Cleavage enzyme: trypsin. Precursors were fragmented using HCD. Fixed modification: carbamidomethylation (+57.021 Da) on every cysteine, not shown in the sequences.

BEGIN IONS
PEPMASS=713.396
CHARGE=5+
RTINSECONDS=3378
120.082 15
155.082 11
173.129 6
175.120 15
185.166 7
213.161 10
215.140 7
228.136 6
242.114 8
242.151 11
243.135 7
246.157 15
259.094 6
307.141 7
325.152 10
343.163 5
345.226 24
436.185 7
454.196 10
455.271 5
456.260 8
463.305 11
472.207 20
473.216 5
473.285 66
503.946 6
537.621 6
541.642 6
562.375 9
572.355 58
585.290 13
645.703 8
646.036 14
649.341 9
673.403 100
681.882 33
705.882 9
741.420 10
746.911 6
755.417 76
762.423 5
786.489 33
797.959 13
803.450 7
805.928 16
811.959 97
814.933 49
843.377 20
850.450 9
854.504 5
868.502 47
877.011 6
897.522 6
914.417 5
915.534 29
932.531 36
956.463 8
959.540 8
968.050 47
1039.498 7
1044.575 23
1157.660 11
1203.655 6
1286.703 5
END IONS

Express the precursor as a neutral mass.
3561.944 Da, calculated as (m/z − 1.00728) × 5.

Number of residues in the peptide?
Length: 32 residues.

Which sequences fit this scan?
VLLHVKRGDESQFLLQAPGSTELEELTVQVAR
Match confidence: 0.99

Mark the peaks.
673.403 is y6; 811.959 is b14(2+); 755.417 is b13(2+); 473.285 is y4; 572.355 is y5; 814.933 is y15(2+); 968.050 is b17(2+); 868.502 is b15(2+); 932.531 is b16(2+); 681.882 is b12(2+); 786.489 is y7; 915.534 is y8; 345.226 is y3; 1044.575 is y9; 472.207 is int(PGSTE); 805.928 is y15-H2O(2+); 246.157 is y2; 175.120 is y1; 120.082 is immonium F; 646.036 is b17(3+)+i; 585.290 is int(PGSTEL); 242.151 is int(LQ); 1157.660 is y10; 155.082 is int(PG); 463.305 is b4; 213.161 is b2; 562.375 is b5; 850.450 is y16(2+); 645.703 is b17(3+); 242.114 is int(PGS); 959.540 is b17-NH3(2+); 456.260 is y4-NH3; 185.166 is a2; 243.135 is int(EL); 803.450 is b14-NH3(2+); 215.140 is int(LT); 541.642 is b14(3+); 897.522 is y8-H2O; 259.094 is int(EE); 1203.655 is b22(2+); 503.946 is b13(3+); 228.136 is int(VQ); 746.911 is b13-NH3(2+); 1286.703 is y11; 343.163 is int(PGST)

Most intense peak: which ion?
That peak, m/z 673.403, is y6: the last 6 residues (TVQVAR), charge 1+.

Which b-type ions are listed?
b2, b4, b5, b12, b13, b14, b15, b16, b17 and b22.